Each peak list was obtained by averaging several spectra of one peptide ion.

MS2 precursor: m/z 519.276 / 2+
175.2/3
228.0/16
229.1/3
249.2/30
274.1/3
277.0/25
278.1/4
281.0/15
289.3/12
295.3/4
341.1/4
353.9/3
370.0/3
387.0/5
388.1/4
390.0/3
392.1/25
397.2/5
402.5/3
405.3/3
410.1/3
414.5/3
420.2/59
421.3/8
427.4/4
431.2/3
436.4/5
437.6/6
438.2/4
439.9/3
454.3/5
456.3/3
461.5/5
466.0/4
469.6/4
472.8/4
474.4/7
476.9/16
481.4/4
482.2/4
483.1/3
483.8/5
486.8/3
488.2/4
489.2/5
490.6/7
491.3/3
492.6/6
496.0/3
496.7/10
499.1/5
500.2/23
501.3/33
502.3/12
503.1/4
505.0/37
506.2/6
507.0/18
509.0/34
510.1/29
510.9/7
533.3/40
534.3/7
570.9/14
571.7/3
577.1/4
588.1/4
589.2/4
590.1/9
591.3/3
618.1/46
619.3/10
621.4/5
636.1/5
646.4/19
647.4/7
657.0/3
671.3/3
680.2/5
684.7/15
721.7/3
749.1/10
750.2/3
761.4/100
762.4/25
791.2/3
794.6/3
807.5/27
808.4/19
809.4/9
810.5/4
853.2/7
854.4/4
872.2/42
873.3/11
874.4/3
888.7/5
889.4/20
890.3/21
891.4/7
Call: YLDLIMNR 0.99
Modifications: none
Monoisotopic mass: 1036.5376 Da
Explained intensity: 40%
Backbone bonds with an ion: 6 of 7
From protein: Lysine--tRNA ligase, cytoplasmic (krs1, Q9UUE6)
Location: 235-242
Order not fixed by the main ion series: Y1-L2
Ion assignments: 175.2 y1; 289.3 y2; 420.2 y3; 533.3 y4; 646.4 y5; 761.4 y6; 277.0 b2; 392.1 b3; 505.0 b4; 618.1 b5; 249.2 a2; 421.3 y3 M+1; 534.3 y4 M+1; 647.4 y5 M+1; 762.4 y6 M+1

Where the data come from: The analysed material came from Schizosaccharomyces pombe. The fragmentation method was CID. MS2 resolution: low (0.5 m/z tolerance).